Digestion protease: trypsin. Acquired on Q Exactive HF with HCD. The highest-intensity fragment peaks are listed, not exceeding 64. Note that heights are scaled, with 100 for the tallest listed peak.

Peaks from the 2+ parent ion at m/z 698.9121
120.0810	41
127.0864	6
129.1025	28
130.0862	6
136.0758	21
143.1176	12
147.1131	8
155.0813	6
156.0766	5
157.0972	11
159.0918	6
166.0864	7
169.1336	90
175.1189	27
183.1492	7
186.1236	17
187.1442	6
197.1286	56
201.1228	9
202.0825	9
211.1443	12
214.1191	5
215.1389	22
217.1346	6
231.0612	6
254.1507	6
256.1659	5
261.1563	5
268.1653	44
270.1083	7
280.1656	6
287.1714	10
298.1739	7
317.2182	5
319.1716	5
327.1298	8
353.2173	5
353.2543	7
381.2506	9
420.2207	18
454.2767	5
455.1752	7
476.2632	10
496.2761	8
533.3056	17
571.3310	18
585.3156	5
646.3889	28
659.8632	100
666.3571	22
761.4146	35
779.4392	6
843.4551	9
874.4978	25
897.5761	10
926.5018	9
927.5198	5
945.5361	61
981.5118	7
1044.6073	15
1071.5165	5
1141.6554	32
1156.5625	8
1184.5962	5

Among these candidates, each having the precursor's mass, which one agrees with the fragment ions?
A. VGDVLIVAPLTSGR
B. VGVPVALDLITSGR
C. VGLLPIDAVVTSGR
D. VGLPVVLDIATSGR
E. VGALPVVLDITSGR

Select B (VGVPVALDLITSGR).

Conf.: 0.99
Peak labels:
ion	m/z
a2	129.10
b2	157.10
y1	175.12
int(GVP)	254.15
b3	256.17
int(PVA)	268.17
y3	319.17
b4	353.22
int(PVAL)	381.25
y4	420.22
int(PVALD)	496.28
y5	533.31
y11++	571.33
y6	646.39
y7	761.41
y8	874.50
y9-H2O	927.52
y9	945.54
y10	1044.61
y11	1141.66